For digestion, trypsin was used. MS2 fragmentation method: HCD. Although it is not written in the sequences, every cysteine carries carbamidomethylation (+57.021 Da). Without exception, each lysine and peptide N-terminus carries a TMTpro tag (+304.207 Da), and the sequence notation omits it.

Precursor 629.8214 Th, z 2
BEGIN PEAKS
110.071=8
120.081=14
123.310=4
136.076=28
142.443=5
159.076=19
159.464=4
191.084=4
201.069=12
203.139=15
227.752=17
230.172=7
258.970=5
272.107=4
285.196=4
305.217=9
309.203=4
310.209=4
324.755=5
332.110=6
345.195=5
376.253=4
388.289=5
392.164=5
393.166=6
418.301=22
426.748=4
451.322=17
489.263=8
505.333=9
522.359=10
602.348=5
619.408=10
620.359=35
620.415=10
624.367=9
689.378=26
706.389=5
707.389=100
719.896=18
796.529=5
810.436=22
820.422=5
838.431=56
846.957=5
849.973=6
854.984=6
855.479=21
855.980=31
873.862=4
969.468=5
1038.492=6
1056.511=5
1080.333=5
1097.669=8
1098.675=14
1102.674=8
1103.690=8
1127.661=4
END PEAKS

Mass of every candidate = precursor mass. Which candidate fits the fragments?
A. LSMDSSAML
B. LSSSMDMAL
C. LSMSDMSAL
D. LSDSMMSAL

Selected: D, LSDSMMSAL.

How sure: 99%
Labelled peaks:
707.389  b4
838.431  b5
620.359  b3
689.378  b4-H2O
810.436  a5
418.301  b1
159.076  internal-SA
203.139  y2
505.333  b2
305.217  intact tag
1038.492  b7-H2O
820.422  b5-H2O
1056.511  b7
969.468  b6
602.348  b3-H2O